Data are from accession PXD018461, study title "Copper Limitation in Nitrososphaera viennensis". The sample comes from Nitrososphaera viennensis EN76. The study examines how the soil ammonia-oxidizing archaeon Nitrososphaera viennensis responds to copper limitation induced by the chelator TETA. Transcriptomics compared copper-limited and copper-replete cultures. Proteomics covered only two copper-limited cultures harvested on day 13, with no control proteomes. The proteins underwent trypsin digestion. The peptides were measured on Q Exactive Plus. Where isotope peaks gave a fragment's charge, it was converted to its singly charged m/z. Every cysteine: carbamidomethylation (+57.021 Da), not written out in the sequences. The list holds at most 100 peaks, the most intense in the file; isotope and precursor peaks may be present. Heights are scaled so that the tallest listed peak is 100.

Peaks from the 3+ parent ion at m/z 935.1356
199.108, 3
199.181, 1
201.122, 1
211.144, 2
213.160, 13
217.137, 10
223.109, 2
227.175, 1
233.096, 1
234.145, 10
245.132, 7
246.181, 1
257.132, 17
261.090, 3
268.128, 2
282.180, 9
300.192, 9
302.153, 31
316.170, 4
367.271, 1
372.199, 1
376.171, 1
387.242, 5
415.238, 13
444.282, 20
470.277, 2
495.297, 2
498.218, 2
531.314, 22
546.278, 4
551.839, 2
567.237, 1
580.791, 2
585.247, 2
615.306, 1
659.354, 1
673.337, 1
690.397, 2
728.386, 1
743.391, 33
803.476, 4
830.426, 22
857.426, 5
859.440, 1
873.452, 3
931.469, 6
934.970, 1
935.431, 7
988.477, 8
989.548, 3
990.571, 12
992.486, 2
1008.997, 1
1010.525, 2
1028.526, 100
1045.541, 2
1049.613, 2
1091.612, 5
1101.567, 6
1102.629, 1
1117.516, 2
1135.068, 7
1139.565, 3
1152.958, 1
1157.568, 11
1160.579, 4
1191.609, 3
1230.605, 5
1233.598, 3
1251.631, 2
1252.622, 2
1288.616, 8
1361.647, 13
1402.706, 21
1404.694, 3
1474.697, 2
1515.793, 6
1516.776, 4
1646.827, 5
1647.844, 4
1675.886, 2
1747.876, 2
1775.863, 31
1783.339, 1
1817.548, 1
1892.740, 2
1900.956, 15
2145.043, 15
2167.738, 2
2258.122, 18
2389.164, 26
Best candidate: VAMLMLEDTRIELMEPTSPDSPISK
Estimated probability: 99%
Elemental formula: C120H203N29O41S3; Error: -0.1 ppm; Share of listed intensity explained: 72%; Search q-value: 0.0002; Taxon: Nitrososphaera viennensis; Residues whose order the peaks leave open: V1-M3, E7-D8, T9-R10, I11-E12, P19-D20, P22-I23, S24-K25
Ions assigned: PT internal = 199.108, IS internal = 201.122, PI internal = 211.144, ML-CO internal = 217.137, ME-CO internal = 233.096, y2 = 234.145, ML internal = 245.132, ME internal = 261.090, b3 = 302.153, AML internal = 316.170, y7^2+ = 372.199, MLM internal = 376.171, a4 = 387.242, b4 = 415.238, y4 = 444.282, PTSPD internal = 498.218, y5 = 531.314, b5 = 546.278, b10^2+ = 580.791, PTSPDS internal = 585.247, b6 = 659.354, y7 = 743.391, y8 = 830.426, y9 = 931.469, y10-H2O = 1010.525, y10 = 1028.526, y11-H2O = 1139.565, y11 = 1157.568, b10 = 1160.579, y22^2+ = 1251.631, y12 = 1288.616, b12 = 1402.706, b13 = 1515.793, b14 = 1646.827, b14 iso1 = 1647.844, a15 = 1747.876, b15 = 1775.863, y17 = 1900.956, y19 = 2145.043, y20 = 2258.122, y21 = 2389.164